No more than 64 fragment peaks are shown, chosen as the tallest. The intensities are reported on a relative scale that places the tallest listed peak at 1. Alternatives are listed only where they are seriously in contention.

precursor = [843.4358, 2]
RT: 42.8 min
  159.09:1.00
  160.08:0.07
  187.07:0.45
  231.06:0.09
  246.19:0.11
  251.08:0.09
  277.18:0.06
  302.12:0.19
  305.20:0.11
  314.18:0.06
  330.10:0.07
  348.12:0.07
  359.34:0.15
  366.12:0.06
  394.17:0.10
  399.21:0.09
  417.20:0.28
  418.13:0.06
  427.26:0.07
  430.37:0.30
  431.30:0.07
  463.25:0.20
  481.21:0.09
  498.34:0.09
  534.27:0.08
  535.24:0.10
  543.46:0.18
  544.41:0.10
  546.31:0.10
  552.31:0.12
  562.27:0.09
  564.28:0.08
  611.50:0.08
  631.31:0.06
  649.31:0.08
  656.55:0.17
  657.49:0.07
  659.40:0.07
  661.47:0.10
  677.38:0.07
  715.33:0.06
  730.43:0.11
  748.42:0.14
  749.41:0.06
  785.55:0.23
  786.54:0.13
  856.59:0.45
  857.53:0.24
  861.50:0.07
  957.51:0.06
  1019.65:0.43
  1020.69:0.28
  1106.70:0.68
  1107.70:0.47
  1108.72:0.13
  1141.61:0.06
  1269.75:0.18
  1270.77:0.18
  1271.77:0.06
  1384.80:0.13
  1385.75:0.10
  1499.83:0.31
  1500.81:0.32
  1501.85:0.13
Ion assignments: [(246.19, "y2"), (359.34, "y3"), (430.37, "y4"), (543.46, "y5"), (656.55, "y6"), (785.55, "y7"), (856.59, "y8"), (1019.65, "y9"), (1106.70, "y10"), (1269.75, "y11"), (1384.80, "y12"), (1499.83, "y13"), (187.07, "b2"), (302.12, "b3"), (417.20, "b4"), (399.21, "b4-H2O"), (562.27, "b5-H2O"), (649.31, "b6-H2O"), (159.09, "a2"), (552.31, "a5"), (418.13, "b4 isotope"), (431.30, "y4 isotope"), (657.49, "y6 isotope"), (786.54, "y7 isotope"), (857.53, "y8 isotope"), (1020.69, "y9 isotope"), (1107.70, "y10 isotope"), (1270.77, "y11 isotope"), (1385.75, "y12 isotope"), (1500.81, "y13 isotope")]
Interpretation: SVDDYSYAELLALVK [99%]
Mods: none
Precursor mass error: +0.6 ppm
Explained intensity: 72%
Cleavages seen: 12 of 14

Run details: The sample: organism: enrichment culture (Acetobacterium wieringae and Comamonas sp.); material: cells; medium: H2/bicarbonate minimal medium; treatment: no isoprene; time: 10 days. enzyme=trypsin. Measured on Orbitrap Fusion Lumos (HCD). Fragment masses are of low resolution, good to about 0.5 m/z.